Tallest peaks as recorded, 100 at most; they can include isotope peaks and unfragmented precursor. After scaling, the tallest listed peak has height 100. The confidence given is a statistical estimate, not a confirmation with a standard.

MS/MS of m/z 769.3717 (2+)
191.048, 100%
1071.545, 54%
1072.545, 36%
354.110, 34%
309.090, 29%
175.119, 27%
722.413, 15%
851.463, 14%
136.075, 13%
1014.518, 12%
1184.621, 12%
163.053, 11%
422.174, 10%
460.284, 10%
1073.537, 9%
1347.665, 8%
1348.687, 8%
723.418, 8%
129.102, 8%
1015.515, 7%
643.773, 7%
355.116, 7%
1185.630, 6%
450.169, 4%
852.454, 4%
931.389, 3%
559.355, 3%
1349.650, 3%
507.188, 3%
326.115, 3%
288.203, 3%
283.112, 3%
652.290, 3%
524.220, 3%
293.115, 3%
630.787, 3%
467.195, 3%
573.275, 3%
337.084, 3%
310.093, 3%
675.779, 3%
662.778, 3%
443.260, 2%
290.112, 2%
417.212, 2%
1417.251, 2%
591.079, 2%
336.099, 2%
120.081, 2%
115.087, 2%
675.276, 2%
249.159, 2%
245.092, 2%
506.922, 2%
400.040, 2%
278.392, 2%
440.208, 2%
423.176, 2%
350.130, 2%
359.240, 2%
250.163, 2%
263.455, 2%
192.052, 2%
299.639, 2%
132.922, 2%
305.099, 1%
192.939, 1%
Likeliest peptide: [Carbamyl]-M[Oxidation]YLGYEYVTAIR, 0.99
Chemical formula: C70H104N16O21S | Calculated monoisotopic mass: 1536.7283 Da | Error: +0.4 ppm | Intensity explained: 72% | From protein: Serotransferrin (TF, P02787) | Location: 332-343 | Species: Homo sapiens | Residues whose order the peaks leave open: none
Marked peaks:
imm(Y) 136.08
a1 163.05
y1 175.12
b1 191.05
b1 M+1 192.05
y2 288.20
b2-CH4SO 290.11
int. YE 293.12
a2 326.12
b2-H2O 336.10
b2 354.11
b2 M+1 355.12
y3 359.24
y4-NH3 443.26
y4 460.28
b3 467.20
b4 524.22
y5 559.36
y6 722.41
y6 M+1 723.42
y7 851.46
y8 1014.52
y8 M+1 1015.52
y9 1071.55
y9 M+1 1072.55
y10 1184.62
y10 M+1 1185.63

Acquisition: Sample: Homo sapiens. Experimental condition: material: lung tissue; clinical group: lung squamous cell carcinoma tumor; method: label-free LC-MS/MS, Q Exactive, basic reversed-phase fractionation; fraction: bRPLC fraction 12. enzyme=trypsin. The data were collected using HCD fragmentation.